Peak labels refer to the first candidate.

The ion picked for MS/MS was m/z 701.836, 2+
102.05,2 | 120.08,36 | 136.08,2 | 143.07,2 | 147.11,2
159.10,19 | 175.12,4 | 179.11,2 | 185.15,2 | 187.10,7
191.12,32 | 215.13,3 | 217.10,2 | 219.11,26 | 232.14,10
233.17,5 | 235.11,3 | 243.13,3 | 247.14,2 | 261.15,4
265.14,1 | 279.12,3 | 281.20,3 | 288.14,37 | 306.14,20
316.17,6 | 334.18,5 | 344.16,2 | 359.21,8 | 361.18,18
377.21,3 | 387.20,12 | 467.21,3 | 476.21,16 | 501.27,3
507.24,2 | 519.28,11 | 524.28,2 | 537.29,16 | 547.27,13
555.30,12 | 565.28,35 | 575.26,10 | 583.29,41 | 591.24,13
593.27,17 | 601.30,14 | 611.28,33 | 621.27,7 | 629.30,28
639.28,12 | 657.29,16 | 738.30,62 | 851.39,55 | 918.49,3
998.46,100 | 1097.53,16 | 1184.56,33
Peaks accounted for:
mz,ion
175.12,y1 +R
232.14,y2 +G
361.18,y3 +E
476.21,y4 +D
591.24,y5 +D
738.30,y6 +F
851.39,y7 +I
998.46,y8 +F
1097.53,y9 +V
1184.56,y10 +S
219.11,b2 +AF
306.14,b3 +S
344.16,y3-NH3
288.14,b3-H2O
387.20,b4-H2O
191.12,a2
217.10,int(FS-H2O)
235.11,int(FS)
247.14,int(VF)
316.17,int(FSV-H2O)
334.18,int(FSV)
102.05,Imm-E
120.08,Imm-F
Best candidate: AFSVFIFDDEGR
ID confidence: 99%
Also possible: none
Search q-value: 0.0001
Measured neutral mass: 1401.657 Da

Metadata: The proteins were cleaved with trypsin.